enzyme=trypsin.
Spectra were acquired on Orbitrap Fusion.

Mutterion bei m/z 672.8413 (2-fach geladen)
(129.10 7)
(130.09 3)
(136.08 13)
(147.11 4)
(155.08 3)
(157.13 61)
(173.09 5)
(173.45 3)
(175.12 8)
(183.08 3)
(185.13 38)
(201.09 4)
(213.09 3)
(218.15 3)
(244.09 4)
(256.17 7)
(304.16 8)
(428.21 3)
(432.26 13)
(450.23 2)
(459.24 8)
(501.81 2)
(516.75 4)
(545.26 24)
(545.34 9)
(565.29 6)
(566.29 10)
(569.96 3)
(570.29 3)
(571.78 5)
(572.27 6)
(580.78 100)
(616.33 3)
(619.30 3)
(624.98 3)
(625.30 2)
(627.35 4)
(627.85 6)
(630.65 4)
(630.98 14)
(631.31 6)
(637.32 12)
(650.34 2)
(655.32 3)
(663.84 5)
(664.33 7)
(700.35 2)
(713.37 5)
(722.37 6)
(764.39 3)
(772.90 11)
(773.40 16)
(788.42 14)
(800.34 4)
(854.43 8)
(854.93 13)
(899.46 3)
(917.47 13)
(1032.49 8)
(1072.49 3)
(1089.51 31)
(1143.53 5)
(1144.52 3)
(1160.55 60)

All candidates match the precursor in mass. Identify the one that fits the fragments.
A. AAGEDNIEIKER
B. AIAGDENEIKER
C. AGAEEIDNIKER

Answer: B, AIAGDENEIKER.

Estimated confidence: 99%
Peak identities:
* 175.12 = y1 +R
* 304.16 = y2 +E
* 432.26 = y3 +K
* 545.34 = y4 +I
* 788.42 = y6 +NE
* 917.47 = y7 +E
* 459.24 = y7++
* 1032.49 = y8 +D
* 516.75 = y8++
* 1089.51 = y9 +G
* 545.26 = y9++
* 1160.55 = y10 +A
* 580.78 = y10++
* 637.32 = y11++ +I
* 185.13 = b2 +AI
* 256.17 = b3 +A
* 428.21 = b5 +GD
* 800.34 = b8 +ENE
* 899.46 = y7-H2O
* 450.23 = y7-H2O++
* 1072.49 = y9-NH3
* 1143.53 = y10-NH3
* 571.78 = y10-H2O++
* 572.27 = y10-NH3++
* 157.13 = a2
* 663.84 = parent-H2O++
* 664.33 = parent-NH3++
* 244.09 = internal-EN